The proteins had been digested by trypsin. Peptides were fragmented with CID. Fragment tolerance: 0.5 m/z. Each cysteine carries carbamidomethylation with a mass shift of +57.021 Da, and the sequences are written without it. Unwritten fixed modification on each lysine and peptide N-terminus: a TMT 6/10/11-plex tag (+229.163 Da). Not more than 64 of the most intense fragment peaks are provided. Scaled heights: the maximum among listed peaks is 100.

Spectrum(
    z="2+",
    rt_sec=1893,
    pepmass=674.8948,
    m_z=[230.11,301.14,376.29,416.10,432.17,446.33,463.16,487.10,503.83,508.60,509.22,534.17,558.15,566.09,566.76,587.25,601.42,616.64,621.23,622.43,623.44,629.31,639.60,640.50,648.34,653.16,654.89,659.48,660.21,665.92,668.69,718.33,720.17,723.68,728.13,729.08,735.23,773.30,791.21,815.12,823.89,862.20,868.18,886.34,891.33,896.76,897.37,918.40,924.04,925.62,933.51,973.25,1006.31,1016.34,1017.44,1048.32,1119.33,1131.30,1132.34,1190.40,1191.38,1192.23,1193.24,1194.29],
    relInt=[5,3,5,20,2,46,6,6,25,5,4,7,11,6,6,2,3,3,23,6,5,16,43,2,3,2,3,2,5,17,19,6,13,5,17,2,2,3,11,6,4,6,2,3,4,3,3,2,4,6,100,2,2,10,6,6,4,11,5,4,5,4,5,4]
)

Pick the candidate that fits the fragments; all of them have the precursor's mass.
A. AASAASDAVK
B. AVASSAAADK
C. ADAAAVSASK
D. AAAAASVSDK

Candidate C: ADAAAVSASK. Matched fragment ions of the b and y series: 5 for A, 6 for B, 19 for C and 4 for D.

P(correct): 99%
Fragment ions:
376.29	y1
463.16	y2
534.17	y3
621.23	y4
720.17	y5
791.21	y6
933.51	y8
1048.32	y9
301.14	b1
416.10	b2
487.10	b3
558.15	b4
629.31	b5
728.13	b6
815.12	b7
886.34	b8
973.25	b9
773.30	y6-H2O
665.92	precursor-H2O²⁺
622.43	y4+i
729.08	b6+i